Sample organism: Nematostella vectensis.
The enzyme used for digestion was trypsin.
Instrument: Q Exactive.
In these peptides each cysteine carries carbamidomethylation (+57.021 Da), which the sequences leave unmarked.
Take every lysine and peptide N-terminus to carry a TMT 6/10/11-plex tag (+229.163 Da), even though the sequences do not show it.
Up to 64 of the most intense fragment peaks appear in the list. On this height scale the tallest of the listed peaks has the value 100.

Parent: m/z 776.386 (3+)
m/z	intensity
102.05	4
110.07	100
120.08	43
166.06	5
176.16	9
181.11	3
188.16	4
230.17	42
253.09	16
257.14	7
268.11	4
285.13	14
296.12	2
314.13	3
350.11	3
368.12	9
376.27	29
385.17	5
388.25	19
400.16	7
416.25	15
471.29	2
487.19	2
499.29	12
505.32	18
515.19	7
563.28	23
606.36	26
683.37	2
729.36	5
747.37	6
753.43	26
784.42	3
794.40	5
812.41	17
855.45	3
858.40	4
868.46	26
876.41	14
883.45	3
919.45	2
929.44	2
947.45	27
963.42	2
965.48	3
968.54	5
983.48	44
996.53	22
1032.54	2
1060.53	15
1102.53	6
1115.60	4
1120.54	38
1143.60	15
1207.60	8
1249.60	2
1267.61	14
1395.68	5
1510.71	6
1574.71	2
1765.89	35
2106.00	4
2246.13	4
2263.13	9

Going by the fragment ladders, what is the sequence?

Converting the precursor at m/z 776.386 (3+) to neutral mass gives 2326.136 Da.

y ladder (C-terminus first), start = water + proton (19.018):
y1 376.27: +357.25 = K(+229.16)
y2 505.32: +129.05 = E
y3 606.36: +101.04 = T
y4 753.43: +147.07 = F
y5 868.46: +115.03 = D
y6 983.48: +115.02 = D
y7 1120.54: +137.06 = H
y8 1267.61: +147.07 = F
Final y -> MH+: 1059.53 = an open gap

Take a proton (1.007) as the start and read the b series from the N-terminus:
b1 416.25: +415.24 = W with the terminal +229.16
b2 563.28: +147.03 = M(+15.99)
b4 747.37: +184.09 = a gap, perhaps P + S
b5 876.41: +129.04 = E
b6 947.45: +71.04 = A
b7 1060.53: +113.08 = L/I
b8 1207.60: +147.07 = F
b 1574.71: +367.11 = an open gap

These steps get as far as WM[Oxidation]{184.09}EALFHDDFTEK, leaving the gaps open. L stands for leucine or isoleucine, which have the same mass.

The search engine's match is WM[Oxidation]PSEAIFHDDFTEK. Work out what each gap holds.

- PS: calculated 184.085, observed 184.09
The whole peptide comes to 2326.135 Da, against 2326.136 measured.

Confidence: 99%
Interpreted peaks: 102.05 imm E, 110.07 imm H, 120.08 imm F, 230.17 whole tag, 253.09 internal HD, 257.14 internal FH-CO, 285.13 internal FH, 296.12 internal PSE-H2O, 314.13 internal PSE, 368.12 internal HDD, 376.27 y1+, 385.17 internal PSEA, 388.25 a1+, 400.16 internal FHD, 416.25 b1+, 499.29 b2-CH4SO+, 505.32 y2+, 515.19 internal FHDD, 563.28 b2+, 606.36 y3+, 683.37 b4-CH4SO+, 729.36 b4-H2O+, 747.37 b4+, 753.43 y4+, 812.41 b5-CH4SO+, 858.40 b5-H2O+, 868.46 y5+, 876.41 b5+, 883.45 b6-CH4SO+, 919.45 a6+, 929.44 b6-H2O+, 947.45 b6+, 965.48 y6-H2O+, 983.48 y6+, 996.53 b7-CH4SO+, 1032.54 a7+, 1060.53 b7+, 1102.53 y7-H2O+, 1120.54 y7+, 1143.60 b8-CH4SO+, 1207.60 b8+, 1249.60 y8-H2O+, 1267.61 y8+, 1395.68 b10-CH4SO+, 1510.71 b11-CH4SO+, 1574.71 b11+